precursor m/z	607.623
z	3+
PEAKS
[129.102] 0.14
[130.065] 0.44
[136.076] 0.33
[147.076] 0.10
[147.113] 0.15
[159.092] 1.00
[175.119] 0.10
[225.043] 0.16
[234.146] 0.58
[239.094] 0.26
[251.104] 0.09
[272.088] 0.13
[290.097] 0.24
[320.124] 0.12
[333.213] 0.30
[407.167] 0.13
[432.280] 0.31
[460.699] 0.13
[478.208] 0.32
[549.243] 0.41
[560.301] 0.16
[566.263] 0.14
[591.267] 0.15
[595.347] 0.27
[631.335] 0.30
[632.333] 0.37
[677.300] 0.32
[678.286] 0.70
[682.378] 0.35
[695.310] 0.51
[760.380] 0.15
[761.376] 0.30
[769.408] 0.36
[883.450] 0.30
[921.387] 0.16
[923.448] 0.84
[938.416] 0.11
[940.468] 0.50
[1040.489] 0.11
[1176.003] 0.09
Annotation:
129.102	y1-H2O
136.076	imm. Y
147.113	y1
159.092	imm. W
234.146	y2
251.104	int(SY)
333.213	y3
407.167	b4-NH3
432.280	y4
460.699	b9-H2O^2+
478.208	b5-NH3
549.243	b6-NH3
566.263	b6
595.347	y5
677.300	b7-H2O
678.286	b7-NH3
682.378	y6
695.310	b7
769.408	y7
883.450	y8
921.387	b9-NH3
923.448	y9-NH3
938.416	b9
940.468	y9
Peptide: QGTHAAEWGNSSYVVSK (99%)
Mods: none
Formula: C79H117N23O27
Bond coverage: 11 of 16
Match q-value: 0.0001
Protein match: carbonyl reductase (NADPH) (LOC113497934, A0A7E5VZ36)
Protein positions: 178-194
Protein's organism: Trichoplusia ni
Residues the ladder does not order: Q1-A6

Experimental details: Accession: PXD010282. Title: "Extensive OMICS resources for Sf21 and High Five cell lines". The study's record names Spodoptera frugiperda and Trichoplusia ni. The sample: strain: High Five; material: cells; extract: tryptic peptides, high pH reversed-phase prefractionated; method: MaxQuant Andromeda peak list, HCD FTMS. The protease here was trypsin. Where isotope peaks gave a fragment's charge, it was converted to its singly charged m/z.